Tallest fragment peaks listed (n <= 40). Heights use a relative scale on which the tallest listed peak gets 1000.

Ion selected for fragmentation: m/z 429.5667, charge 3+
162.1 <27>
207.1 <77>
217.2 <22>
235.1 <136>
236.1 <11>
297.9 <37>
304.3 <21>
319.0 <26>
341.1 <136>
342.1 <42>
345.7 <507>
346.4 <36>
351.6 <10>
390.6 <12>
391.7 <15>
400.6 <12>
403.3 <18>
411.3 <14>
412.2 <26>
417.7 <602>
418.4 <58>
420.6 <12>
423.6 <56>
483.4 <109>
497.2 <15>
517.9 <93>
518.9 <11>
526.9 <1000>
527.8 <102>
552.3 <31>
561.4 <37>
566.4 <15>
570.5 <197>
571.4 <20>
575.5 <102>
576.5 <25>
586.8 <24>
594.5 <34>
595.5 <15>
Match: FSSVSNAPPPKR (99%)
Calculated monoisotopic mass: 1285.6779 Da
Cleavages seen: 4 of 11
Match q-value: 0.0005
Residues whose order the peaks leave open: V4-A7, P8-R12
Assigned peaks:
* 207.1 = a2
* 217.2 = b2-H2O
* 235.1 = b2
* 297.9 = y5++
* 345.7 = y10-H2O+++
* 483.4 = y9++
* 517.9 = y10-H2O++
* 526.9 = y10++
* 570.5 = y11++
* 594.5 = y5
* 595.5 = y5 M+1

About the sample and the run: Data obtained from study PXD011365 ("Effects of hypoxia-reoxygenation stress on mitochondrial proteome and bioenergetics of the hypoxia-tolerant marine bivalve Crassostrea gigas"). Species: Magallana gigas. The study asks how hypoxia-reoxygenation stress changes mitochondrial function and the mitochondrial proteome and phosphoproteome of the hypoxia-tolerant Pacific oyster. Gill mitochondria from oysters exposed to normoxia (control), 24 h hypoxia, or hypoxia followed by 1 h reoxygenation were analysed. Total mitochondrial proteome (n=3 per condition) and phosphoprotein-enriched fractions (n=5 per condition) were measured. Recorded for this sample: material: gill mitochondria; extract: phosphoprotein-enriched mitochondrial proteins. The proteins were cleaved with trypsin. Fragments were measured at unit resolution, so match them within 0.5 m/z.